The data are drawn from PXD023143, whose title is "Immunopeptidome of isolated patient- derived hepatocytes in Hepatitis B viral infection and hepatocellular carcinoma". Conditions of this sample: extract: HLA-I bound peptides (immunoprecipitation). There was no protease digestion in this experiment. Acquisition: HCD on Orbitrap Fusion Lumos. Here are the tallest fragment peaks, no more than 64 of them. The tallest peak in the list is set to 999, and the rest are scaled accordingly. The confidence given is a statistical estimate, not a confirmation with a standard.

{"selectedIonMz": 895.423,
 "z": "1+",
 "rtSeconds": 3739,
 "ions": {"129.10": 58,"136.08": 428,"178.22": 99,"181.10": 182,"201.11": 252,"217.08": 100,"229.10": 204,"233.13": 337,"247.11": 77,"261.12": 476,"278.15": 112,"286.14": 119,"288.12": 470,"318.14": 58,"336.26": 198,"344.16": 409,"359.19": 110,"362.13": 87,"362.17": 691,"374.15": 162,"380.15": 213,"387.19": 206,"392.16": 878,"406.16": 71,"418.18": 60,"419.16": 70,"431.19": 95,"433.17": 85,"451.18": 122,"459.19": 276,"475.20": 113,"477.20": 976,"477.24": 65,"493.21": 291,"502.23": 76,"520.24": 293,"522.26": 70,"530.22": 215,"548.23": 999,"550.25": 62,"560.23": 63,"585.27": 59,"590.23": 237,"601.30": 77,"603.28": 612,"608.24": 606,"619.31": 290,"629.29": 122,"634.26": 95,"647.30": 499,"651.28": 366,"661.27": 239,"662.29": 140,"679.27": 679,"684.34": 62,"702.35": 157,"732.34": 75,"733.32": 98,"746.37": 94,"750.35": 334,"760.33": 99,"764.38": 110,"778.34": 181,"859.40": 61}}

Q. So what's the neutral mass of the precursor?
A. 894.416 Da. Working: subtract the proton mass 1.00728 from the m/z, then multiply by 1.

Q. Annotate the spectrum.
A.
m/z 764.38: y7
m/z 229.10: b2 +MP
m/z 392.16: b3 +Y
m/z 493.21: b4 +T
m/z 608.24: b5 +D
m/z 679.27: b6 +A
m/z 778.34: b7 +V
m/z 746.37: y7-H2O
m/z 475.20: b4-H2O
m/z 590.23: b5-H2O
m/z 661.27: b6-H2O
m/z 760.33: b7-H2O
m/z 201.11: a2
m/z 651.28: a6
m/z 750.35: a7
m/z 286.14: int(DAV)
m/z 288.12: int(TDA)
m/z 344.16: int(PYT-H2O)
m/z 362.13: int(YTD-H2O)
m/z 362.17: int(PYT)
m/z 380.15: int(YTD)
m/z 387.19: int(TDAV)
m/z 451.18: int(YTDA)
m/z 477.20: int(PYTD)
m/z 548.23: int(PYTDA)
m/z 647.30: int(PYTDAV)
m/z 136.08: imm Y

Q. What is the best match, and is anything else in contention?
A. MPYTDAVV (prob. 99%)